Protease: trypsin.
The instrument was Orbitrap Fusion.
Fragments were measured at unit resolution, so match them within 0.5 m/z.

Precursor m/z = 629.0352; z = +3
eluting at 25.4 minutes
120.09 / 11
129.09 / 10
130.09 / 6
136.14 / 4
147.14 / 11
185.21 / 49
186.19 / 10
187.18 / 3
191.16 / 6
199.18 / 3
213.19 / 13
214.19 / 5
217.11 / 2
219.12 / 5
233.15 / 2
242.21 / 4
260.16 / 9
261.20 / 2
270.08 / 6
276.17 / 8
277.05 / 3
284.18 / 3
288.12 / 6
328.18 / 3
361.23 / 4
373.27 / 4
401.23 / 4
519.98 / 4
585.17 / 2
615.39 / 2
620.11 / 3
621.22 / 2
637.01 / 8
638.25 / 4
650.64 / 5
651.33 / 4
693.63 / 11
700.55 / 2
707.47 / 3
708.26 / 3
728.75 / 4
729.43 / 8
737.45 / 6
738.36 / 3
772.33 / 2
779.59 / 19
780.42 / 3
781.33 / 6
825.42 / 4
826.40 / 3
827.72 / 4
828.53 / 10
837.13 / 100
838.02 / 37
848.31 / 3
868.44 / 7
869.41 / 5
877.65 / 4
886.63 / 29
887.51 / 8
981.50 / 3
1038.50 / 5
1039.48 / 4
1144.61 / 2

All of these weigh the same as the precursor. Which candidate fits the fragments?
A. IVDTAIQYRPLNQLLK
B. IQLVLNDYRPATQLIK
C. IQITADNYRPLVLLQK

IVDTAIQYRPLNQLLK, option A.

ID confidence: 99%
Peak assignments: {"y1-H2O+": 129.09, "Imm-Y": 136.14, "y1+": 147.14, "a2+": 185.21, "b2+": 213.19, "y2+": 260.16, "b3+": 328.18, "y3+": 373.27, "y5+": 615.39, "y10++": 637.01, "y11++": 693.63, "y12++": 729.43, "y13++": 779.59, "y7+": 825.42, "y14++": 837.13, "y15++": 886.63, "y8+": 981.50, "y9+": 1144.61}